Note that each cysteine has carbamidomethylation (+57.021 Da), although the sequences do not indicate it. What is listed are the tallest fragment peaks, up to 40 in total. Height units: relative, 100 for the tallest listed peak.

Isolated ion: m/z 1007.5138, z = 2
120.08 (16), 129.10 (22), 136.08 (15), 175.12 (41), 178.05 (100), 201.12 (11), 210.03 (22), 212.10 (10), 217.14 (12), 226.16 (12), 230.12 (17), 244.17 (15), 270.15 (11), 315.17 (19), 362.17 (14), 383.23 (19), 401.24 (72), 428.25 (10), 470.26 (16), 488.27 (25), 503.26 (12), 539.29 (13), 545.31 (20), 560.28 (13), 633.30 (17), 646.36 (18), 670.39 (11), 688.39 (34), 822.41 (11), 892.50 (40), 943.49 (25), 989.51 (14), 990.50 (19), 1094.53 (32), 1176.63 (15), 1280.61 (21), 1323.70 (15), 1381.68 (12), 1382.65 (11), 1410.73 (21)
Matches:
1) SLNIIENSSAPICENKPK: 0.80
Ions assigned:
244.17 → y2
201.12 → b2
315.17 → b3
428.25 → b4
670.39 → b6
129.10 → y1-H2O
226.16 → y2-H2O
1381.68 → b13-H2O

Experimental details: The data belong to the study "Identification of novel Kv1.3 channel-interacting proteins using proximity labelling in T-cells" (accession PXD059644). The analysed material came from Homo sapiens. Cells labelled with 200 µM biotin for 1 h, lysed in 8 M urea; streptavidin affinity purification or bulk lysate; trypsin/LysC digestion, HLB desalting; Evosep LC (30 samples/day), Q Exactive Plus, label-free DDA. Experimental condition: strain: Jurkat clone E6-1; material: cells; medium: RPMI-1640 with 10% FBS. The protease here was trypsin. Where isotope peaks gave a fragment's charge, it was converted to its singly charged m/z.